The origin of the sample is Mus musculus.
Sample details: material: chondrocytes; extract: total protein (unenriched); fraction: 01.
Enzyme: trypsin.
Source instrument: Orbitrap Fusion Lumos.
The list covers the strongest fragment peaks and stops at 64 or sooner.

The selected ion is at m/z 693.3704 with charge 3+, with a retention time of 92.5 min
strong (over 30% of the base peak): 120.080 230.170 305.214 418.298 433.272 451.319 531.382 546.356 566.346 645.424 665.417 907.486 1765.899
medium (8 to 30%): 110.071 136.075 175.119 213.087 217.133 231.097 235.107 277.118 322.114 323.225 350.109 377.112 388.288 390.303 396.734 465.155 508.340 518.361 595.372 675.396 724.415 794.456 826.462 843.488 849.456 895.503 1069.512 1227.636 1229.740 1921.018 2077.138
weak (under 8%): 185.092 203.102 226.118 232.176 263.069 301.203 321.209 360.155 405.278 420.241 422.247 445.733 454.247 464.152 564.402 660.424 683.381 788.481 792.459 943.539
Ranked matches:
- [TMTpro]-ILNM[Oxidation]DFETEVDK[TMTpro]: 99%
Precursor mass error: -0.2 ppm
Intensity explained: 46%
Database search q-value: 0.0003
Protein's organism: Mus musculus
Neutral mass: 2077.089 Da
Order not fixed by the main ion series: F6-E7
Labelled peaks: 120.080 imm(F), 305.214 whole tag, 377.112 NM[Oxidation]D internal, 390.303 a1+, 418.298 b1+, 451.319 y1+, 531.382 b2+, 566.346 y2+, 645.424 b3+, 665.417 y3+, 792.459 b4+, 794.456 y4+, 843.488 b5-CH4SO+, 895.503 y5+, 907.486 b5+